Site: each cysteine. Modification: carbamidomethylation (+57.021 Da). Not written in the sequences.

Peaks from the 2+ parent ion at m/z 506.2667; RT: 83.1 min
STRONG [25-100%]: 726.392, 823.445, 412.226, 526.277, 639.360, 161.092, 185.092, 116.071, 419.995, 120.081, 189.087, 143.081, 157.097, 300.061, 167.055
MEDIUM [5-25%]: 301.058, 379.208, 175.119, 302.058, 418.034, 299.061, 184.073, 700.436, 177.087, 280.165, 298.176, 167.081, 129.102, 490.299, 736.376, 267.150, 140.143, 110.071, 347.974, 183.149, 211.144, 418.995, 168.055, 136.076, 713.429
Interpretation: STPSLFGFR [high, 99%]
Modifications: none | Chemical formula: C47H70N12O13 | Mass error: +0.3 ppm | Intensity explained: 62% | Bond coverage: 6 of 8 | Protein's organism: Phaffia rhodozyma | Measured neutral mass: 1010.519 Da | Order not fixed by the main ion series: S1-T2, G7-F8
Matched peaks:
m/z 726.392: y_6
m/z 823.445: y_7
m/z 412.226: y_7++
m/z 526.277: y_4
m/z 639.360: y_5
m/z 161.092: a_2
m/z 185.092: internal-PS
m/z 120.081: F immonium
m/z 189.087: b_2
m/z 157.097: internal-PS-CO
m/z 379.208: y_3
m/z 175.119: y_1
m/z 280.165: internal-PSL-H2O
m/z 298.176: internal-PSL
m/z 167.081: internal-PS-H2O

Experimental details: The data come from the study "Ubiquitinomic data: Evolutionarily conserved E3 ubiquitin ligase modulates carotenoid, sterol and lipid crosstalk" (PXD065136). The biological source of the sample is Phaffia rhodozyma. Sample conditions: strain: CBS 6938; genotype: wild type; material: cells; time: 12 h culture; extract: K-ε-GG ubiquitin remnant peptide enrichment. Protease: trypsin. The fragmentation method was HCD, and the measurements were made on Q Exactive HF-X.